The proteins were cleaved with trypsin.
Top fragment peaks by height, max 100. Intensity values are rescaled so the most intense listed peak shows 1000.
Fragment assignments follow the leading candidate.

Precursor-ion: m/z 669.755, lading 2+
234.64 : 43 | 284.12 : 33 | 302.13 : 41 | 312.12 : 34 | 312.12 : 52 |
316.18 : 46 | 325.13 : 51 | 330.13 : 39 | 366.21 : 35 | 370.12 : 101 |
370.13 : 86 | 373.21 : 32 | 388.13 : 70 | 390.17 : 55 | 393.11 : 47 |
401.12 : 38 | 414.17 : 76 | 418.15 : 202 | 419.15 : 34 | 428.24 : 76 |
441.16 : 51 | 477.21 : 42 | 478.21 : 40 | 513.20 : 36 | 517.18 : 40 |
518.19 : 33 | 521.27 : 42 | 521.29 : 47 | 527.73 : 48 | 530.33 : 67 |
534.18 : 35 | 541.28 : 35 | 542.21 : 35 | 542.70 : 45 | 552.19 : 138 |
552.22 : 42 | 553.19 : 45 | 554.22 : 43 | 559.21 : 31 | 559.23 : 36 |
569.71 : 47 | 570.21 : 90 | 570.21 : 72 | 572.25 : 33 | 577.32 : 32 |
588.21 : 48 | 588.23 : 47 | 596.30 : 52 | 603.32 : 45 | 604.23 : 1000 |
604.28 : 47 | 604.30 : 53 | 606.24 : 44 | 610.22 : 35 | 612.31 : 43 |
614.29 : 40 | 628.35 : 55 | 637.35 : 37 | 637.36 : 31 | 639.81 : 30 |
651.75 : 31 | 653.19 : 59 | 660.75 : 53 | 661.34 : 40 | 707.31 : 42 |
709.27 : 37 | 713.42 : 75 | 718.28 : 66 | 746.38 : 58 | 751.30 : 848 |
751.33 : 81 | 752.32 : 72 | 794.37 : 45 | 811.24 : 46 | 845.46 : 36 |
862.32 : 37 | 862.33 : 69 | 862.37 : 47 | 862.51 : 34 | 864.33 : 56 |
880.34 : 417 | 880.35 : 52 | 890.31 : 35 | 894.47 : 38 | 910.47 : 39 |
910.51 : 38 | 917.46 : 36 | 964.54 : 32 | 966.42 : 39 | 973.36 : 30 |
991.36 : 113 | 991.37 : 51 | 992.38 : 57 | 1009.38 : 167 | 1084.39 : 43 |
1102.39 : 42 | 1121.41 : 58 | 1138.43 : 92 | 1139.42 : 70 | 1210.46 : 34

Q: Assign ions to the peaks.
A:
m/z 418.15: y2
m/z 604.23: y3
m/z 751.30: y4
m/z 880.34: y5
m/z 1009.38: y6
m/z 1138.43: y7
m/z 569.71: y7(2+)
m/z 330.13: b3
m/z 588.21: b5
m/z 401.12: y2-NH3
m/z 862.32: y5-H2O
m/z 991.37: y6-H2O
m/z 1121.41: y7-NH3
m/z 312.12: b3-H2O
m/z 441.16: b4-H2O
m/z 570.21: b5-H2O
m/z 302.13: a3
m/z 660.75: prec-H2O(2+)
m/z 992.38: y6-H2O M+1

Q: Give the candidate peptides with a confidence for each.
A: EAEEEFWY(+79.97)R
ID confidence: 99%

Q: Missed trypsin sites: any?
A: None.

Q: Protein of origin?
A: NADH dehydrogenase [ubiquinone] 1 beta subcomplex subunit 9 (NDUFB9, Q9Y6M9), residues 66 to 74.

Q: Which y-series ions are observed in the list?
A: y2, y3, y4, y5, y6 and y7.

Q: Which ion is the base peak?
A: m/z 604.23, ion y3, the last 3 residues (WYR), charge 1+.